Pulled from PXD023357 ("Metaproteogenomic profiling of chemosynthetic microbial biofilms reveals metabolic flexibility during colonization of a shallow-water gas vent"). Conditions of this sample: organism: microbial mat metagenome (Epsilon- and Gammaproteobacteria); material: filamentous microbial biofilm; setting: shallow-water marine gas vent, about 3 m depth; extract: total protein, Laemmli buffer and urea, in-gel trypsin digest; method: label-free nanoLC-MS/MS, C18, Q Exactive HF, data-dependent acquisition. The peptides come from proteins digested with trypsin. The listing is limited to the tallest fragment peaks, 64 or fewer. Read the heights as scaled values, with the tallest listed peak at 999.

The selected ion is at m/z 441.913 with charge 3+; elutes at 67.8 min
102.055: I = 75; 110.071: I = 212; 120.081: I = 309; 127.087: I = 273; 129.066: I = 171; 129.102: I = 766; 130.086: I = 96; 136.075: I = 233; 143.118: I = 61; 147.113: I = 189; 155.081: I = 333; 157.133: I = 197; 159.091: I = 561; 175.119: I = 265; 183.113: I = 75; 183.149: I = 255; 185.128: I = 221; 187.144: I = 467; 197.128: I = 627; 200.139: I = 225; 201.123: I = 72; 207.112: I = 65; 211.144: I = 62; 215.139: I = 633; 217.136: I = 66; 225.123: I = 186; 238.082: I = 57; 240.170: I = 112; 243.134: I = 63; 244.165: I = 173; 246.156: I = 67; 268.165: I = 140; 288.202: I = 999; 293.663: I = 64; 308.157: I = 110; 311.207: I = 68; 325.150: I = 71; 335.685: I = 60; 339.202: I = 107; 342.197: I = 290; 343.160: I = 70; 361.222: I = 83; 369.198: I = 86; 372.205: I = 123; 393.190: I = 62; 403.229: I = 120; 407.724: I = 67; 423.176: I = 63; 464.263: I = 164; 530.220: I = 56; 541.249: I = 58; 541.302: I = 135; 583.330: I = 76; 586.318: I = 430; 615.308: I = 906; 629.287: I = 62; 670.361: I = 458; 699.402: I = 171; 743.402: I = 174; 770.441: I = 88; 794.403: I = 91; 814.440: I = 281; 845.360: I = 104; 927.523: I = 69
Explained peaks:
a1 102.055
y1 175.119
a2 215.139
b2-H2O 225.123
b2 243.134
int. IGP 268.165
y2 288.202
y5^2+ 308.157
int. GPIA 339.202
y9^3+ 342.197
y6^2+ 372.205
y3 403.229
y7^2+ 407.724
y8^2+ 464.263
y10^2+ 541.302
y5 615.308
y6 743.402
y7 814.440
y8 927.523
Interpretation: EIGPIAKPDDIR
How sure: 99%
Explained intensity: 38%; Residues the ladder does not order: E1-I2, P8-D9